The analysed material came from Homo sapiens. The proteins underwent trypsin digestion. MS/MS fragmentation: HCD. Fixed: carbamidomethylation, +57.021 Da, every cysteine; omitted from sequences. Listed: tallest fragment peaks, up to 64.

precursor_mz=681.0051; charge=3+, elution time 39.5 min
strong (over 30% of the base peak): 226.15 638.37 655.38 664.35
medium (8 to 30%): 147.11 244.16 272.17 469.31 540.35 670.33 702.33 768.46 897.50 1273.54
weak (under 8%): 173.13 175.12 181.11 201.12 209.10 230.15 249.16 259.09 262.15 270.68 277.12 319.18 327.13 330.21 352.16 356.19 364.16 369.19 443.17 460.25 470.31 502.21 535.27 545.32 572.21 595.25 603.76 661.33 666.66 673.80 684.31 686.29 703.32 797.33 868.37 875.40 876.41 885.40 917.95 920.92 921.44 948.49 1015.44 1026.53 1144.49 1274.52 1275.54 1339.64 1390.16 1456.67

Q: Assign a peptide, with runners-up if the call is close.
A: {"VTKN[+0.9840]EEPSEEEIDAPKPK": "99%"}

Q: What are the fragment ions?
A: [(147.11, "y1"), (244.16, "y2"), (469.31, "y4"), (540.35, "y5"), (270.68, "y5 2+"), (655.38, "y6"), (768.46, "y7"), (897.50, "y8"), (1026.53, "y9"), (670.33, "y12 2+"), (201.12, "b2"), (702.33, "b6"), (1015.44, "b9"), (1144.49, "b10"), (1273.54, "b11"), (226.15, "y2-H2O"), (661.33, "y12-H2O 2+"), (684.31, "b6-H2O"), (173.13, "a2"), (443.17, "int(EEPS)"), (502.21, "int(KN[+0.9840]EE)"), (572.21, "int(PSEEE)")]

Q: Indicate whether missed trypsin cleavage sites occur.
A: Total missed: 1 (after K3).